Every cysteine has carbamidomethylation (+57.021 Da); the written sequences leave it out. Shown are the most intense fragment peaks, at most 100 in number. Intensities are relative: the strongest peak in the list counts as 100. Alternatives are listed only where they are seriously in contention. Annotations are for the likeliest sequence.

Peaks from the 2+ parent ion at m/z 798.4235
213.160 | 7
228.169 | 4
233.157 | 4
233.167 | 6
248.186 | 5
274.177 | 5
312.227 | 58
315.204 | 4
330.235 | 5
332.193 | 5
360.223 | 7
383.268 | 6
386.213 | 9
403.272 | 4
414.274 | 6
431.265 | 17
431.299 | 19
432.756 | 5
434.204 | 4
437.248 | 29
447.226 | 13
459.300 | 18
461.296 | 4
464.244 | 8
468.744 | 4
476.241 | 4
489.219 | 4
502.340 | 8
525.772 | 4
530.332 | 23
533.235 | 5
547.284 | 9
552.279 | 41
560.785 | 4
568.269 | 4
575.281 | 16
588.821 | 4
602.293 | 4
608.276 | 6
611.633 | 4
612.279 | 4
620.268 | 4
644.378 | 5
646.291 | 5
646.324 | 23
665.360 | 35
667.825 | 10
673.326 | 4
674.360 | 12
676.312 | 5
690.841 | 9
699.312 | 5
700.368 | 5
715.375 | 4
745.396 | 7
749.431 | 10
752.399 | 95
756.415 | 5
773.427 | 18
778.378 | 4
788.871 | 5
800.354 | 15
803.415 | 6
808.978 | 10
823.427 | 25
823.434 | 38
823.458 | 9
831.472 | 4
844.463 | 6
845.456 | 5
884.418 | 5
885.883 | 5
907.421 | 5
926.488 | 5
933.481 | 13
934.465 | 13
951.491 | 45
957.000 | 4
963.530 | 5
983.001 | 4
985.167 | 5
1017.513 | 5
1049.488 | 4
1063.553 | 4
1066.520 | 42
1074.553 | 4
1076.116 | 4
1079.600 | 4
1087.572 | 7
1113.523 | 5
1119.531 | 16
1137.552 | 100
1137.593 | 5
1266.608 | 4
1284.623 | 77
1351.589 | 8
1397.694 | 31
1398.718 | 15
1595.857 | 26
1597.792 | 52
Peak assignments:
437.25 y3
552.28 y4
665.36 y5
752.40 y6
823.43 y7
951.49 y8
476.24 y8++
1066.52 y9
1137.55 y10
1284.62 y11
1397.69 y12
312.23 b3
459.30 b4
530.33 b5
773.43 b7
844.46 b8
933.48 y8-H2O
934.47 y8-NH3
1049.49 y9-NH3
1119.53 y10-H2O
1266.61 y11-H2O
690.84 y12-NH3++
431.30 a4
502.34 a5
213.16 int. VL
431.27 int. VLFA
447.23 int. LFAD
Peptide call: VVLFADQASIDYVR (99%)
PTMs: none; Elemental formula: C73H114N18O22; Mass error: -1.9 ppm; Explained intensity: 60%; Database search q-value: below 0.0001; Measured neutral mass: 1594.832 Da; Residues the ladder does not order: Y12-R14

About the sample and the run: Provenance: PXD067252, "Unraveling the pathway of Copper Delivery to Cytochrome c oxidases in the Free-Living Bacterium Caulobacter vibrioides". Organism: Caulobacter vibrioides NA1000. Recorded for this sample: strain: NA1000; material: whole cells. Digested with trypsin. Measurements were performed with timsTOF Pro as the instrument.